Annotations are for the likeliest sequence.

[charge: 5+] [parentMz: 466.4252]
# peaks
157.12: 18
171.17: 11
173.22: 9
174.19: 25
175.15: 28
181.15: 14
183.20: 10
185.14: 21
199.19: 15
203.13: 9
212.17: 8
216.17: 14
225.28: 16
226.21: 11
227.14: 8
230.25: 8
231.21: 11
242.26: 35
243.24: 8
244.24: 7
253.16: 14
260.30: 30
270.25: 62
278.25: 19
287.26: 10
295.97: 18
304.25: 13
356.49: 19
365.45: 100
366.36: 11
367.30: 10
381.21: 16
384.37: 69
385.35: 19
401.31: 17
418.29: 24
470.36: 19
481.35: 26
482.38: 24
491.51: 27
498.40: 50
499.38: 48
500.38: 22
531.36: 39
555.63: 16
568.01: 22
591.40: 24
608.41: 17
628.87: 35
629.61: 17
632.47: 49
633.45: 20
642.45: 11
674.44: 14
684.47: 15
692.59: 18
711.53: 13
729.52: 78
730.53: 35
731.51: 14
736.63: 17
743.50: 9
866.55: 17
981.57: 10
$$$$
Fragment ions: {"175.15": "y1", "304.25": "y2", "418.29": "y3", "531.36": "y4", "632.47": "y5", "729.52": "y6", "365.45": "y6++", "866.55": "y7", "981.57": "y8", "555.63": "y9++", "628.87": "y10++", "736.63": "y12++", "270.25": "b2", "384.37": "b3", "743.50": "b6", "674.44": "b11++", "287.26": "y2-NH3", "401.31": "y3-NH3", "481.35": "b4-H2O", "242.26": "a2", "491.51": "y8++ or y12+++", "385.35": "b3 isotope", "633.45": "y5 isotope", "730.53": "y6 isotope"}
Sequence: RINN(deam)EDNSQFKDHPTLNER [0.55]; else RIN(deam)NEDNSQFKDHPTLNER [0.25]; else RINNEDN(deam)SQFKDHPTLNER [0.10]
Localization is not certain.
Taxon: Homo sapiens
Precursor neutral mass: 2327.090 Da

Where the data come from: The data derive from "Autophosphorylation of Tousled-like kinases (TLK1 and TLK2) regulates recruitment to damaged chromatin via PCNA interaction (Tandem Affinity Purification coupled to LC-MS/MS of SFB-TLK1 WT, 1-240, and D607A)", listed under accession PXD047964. Species: Homo sapiens. Recorded for this sample: strain: HEK293T; material: cells; treatment: tandem affinity purification with SFB-TLK1 bait; extract: streptavidin and S-protein affinity purified complexes. The peptides come from proteins digested with trypsin. The instrument used was Orbitrap Fusion Lumos. Low-resolution MS/MS; allow 0.5 m/z on fragment masses.